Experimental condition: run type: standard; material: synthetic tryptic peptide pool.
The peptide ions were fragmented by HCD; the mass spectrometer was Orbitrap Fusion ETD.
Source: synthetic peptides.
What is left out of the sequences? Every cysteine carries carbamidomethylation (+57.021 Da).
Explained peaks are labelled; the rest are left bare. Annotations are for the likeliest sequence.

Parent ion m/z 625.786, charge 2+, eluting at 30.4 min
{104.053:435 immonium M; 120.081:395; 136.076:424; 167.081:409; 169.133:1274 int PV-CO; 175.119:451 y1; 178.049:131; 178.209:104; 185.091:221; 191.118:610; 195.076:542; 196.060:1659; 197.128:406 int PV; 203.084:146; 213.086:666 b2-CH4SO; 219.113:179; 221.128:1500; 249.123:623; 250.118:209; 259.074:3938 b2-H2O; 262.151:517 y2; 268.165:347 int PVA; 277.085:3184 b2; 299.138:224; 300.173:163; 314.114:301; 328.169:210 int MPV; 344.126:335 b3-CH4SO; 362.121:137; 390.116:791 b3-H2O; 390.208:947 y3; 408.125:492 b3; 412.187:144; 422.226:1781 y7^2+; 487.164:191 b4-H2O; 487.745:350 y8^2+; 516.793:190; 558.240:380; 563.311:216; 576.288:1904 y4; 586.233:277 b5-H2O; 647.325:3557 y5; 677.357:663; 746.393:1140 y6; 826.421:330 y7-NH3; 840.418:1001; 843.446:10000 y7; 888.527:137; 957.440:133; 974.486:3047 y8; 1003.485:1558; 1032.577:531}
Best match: EM[Oxidation]MPVAWQSR
ID confidence: very strong, 99%
Formula: C53H83N15O16S2 | Matched intensity: 74% | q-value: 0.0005 | Neutral mass: 1249.557 Da | Order not fixed by the main ion series: E1-M2
Likely co-fragmented peptide: TFYYNSSLTR [z=2] - 249.123 = b2 | 412.187 = b3 | 563.311 = y5 | 677.357 = y6 | 840.418 = y7 | 1003.485 = y8